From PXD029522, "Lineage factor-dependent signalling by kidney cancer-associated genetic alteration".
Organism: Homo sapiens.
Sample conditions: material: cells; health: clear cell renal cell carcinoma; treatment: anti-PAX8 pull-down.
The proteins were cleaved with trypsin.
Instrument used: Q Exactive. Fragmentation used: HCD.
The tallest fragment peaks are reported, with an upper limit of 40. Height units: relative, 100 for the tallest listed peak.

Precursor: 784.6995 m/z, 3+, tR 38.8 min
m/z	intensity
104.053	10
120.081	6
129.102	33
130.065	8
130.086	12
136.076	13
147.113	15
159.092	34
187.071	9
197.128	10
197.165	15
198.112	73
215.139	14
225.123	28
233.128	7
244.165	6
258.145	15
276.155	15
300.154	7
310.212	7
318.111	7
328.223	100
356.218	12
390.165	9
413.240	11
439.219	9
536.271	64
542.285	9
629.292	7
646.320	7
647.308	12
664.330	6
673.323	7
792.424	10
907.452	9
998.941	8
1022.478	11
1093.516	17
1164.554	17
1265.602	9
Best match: K(glut)LGEMWNNTAADDKQPYEK (high, 90%)
Molecular formula: C102H154N26O36S | Monoisotopic mass: 2351.0740 Da | Precursor mass error: +1.1 ppm | Cleavages seen: 15 of 18 | Protein: High mobility group protein B1 (HMGB1, P09429) | Species: Homo sapiens | Precursor neutral mass: 2351.077 Da | Residues the ladder does not order: K1-L2, W6-N8
Fragment assignments:
  147.11 y1+
  276.16 y2+
  439.22 y3+
  536.27 y4+
  664.33 y5+
  792.42 y6+
  907.45 y7+
  1022.48 y8+
  1093.52 y9+
  1164.55 y10+
  1265.60 y11+
  998.94 y17++
  356.22 b2+
  413.24 b3+
  542.29 b4+
  673.32 b5+
  129.10 y1-H2O+
  130.09 y1-NH3+
  258.15 y2-H2O+
  646.32 y5-H2O+
  647.31 y5-NH3+
  215.14 a1+
  328.22 a2+
  187.07 int(GE)
  300.15 int(LGE)
  318.11 int(GEM)
  390.17 int(PYE)
  104.05 M immonium
  136.08 Y immonium
  159.09 W immonium